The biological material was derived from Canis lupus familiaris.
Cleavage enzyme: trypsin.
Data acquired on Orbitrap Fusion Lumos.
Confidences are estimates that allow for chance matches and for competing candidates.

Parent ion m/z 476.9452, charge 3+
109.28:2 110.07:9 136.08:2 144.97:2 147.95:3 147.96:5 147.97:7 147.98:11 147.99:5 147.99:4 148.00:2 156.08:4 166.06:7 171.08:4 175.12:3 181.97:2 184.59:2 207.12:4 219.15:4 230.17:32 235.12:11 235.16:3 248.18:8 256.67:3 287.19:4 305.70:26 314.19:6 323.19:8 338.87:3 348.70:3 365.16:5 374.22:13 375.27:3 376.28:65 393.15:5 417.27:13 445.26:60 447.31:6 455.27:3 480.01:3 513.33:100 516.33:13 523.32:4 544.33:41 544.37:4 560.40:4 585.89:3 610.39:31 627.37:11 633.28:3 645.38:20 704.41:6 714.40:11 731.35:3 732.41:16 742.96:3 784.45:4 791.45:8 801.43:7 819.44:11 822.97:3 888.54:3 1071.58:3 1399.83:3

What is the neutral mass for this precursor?
Taking the proton mass 1.00728 off the m/z and then multiplying by 3 gives 1427.814 Da.

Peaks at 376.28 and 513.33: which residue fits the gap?
Here the gap is 137.05, a match for histidine (H) with its residue mass of 137.06.

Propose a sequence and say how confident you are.
[TMT6plex]-GSAVTSSPHK[TMT6plex] (high)

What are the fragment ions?
m/z 110.07: imm. H
m/z 207.12: internal PH-CO
m/z 230.17: cleaved tag
m/z 235.12: internal PH
m/z 287.19: b(1)
m/z 305.70: y(3)(2+)
m/z 374.22: b(2)
m/z 376.28: y(1)
m/z 417.27: a(3)
m/z 445.26: b(3)
m/z 513.33: y(2)
m/z 516.33: a(4)
m/z 544.33: b(4)
m/z 610.39: y(3)
m/z 627.37: b(5)-H2O
m/z 645.38: b(5)
m/z 704.41: a(6)
m/z 714.40: b(6)-H2O
m/z 732.41: b(6)
m/z 784.45: y(5)
m/z 791.45: a(7)
m/z 801.43: b(7)-H2O
m/z 819.44: b(7)

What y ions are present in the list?
y1, y2, y3 and y5.

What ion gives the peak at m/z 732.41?
The peak at m/z 732.41 belongs to b(6), i.e. the first 6 residues (GSAVTS), charge 1+.

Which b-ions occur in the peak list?
b1, b2, b3, b4, b5, b6 and b7.